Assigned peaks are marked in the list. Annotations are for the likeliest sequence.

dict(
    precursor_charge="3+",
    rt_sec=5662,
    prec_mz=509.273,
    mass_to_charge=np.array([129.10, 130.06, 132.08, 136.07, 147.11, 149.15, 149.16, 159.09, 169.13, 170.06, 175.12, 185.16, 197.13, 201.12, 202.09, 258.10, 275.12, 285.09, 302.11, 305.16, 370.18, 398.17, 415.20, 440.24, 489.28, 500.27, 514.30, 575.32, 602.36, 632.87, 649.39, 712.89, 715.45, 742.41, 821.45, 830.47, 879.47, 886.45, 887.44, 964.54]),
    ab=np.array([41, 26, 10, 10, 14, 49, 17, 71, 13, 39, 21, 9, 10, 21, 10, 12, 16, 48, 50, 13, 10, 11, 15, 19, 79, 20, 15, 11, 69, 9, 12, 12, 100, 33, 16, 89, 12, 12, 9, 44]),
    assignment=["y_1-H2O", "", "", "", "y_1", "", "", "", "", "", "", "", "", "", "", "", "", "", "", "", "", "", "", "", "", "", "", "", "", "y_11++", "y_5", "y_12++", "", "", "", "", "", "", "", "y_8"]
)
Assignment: TC[Carbamidomethyl]ATKPAFLEFLK (prob. 90%)
Intensity explained: 12%
Bonds covered: 5 of 12
Taxon: Homo sapiens
Measured neutral mass: 1524.797 Da
Stretches of unproven order: A3-K5, P6-F8, L9-L12
Probable co-eluting peptide: WDLISNLR (2+, m/z 508.78): 175.12 is y_1 | 302.11 is b_2 | 415.20 is b_3 | 489.28 is y_4 | 602.36 is y_5 | 715.45 is y_6 | 830.47 is y_7

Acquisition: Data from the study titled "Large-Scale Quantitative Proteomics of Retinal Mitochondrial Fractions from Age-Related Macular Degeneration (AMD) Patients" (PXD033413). The biological material was derived from Homo sapiens. The sample: material: retinal pigment epithelium, organelle-enriched fraction; clinical group: early AMD (Minnesota Grading System stage 2). Protein cleavage by trypsin. Spectra from Orbitrap Fusion Lumos.